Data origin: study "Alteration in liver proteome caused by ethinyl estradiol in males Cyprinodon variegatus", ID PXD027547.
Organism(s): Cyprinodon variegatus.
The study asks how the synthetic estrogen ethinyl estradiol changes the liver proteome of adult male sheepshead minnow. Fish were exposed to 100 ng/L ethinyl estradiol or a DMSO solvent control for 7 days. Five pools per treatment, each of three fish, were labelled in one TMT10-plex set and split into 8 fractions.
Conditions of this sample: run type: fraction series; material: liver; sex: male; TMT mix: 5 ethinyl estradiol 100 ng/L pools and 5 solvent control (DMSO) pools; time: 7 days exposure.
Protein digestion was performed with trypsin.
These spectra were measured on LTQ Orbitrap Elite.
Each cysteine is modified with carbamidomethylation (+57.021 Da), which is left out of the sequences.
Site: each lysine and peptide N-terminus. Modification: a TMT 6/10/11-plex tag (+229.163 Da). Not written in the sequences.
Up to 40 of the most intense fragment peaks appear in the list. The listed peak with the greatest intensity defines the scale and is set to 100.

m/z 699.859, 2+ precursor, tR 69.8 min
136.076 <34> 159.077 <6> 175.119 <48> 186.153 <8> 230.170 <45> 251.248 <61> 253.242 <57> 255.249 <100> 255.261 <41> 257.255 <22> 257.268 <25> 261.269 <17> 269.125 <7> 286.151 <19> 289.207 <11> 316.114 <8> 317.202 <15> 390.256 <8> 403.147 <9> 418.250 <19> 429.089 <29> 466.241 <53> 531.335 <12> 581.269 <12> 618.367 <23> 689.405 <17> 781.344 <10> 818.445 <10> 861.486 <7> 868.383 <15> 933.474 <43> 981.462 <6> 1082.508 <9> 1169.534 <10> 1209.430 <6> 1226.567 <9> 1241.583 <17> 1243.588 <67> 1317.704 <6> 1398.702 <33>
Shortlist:
- STLSAEDYQR - 99%
Elemental formula: C56[13C]4H96N15[15N]O22
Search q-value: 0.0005
Organism: Cyprinodon variegatus
Precursor neutral mass: 1397.703 Da
Peak annotations:
imm Y 136.076
y1 175.119
whole tag 230.170
y2-NH3 286.151
a1 289.207
int. AED 316.114
b1 317.202
a2 390.256
int. SAED 403.147
b2 418.250
y3 466.241
b3 531.335
y4 581.269
b4 618.367
b5 689.405
y6 781.344
b6 818.445
y7 868.383
b7 933.474
y8 981.462
y9 1082.508
precursor 1398.702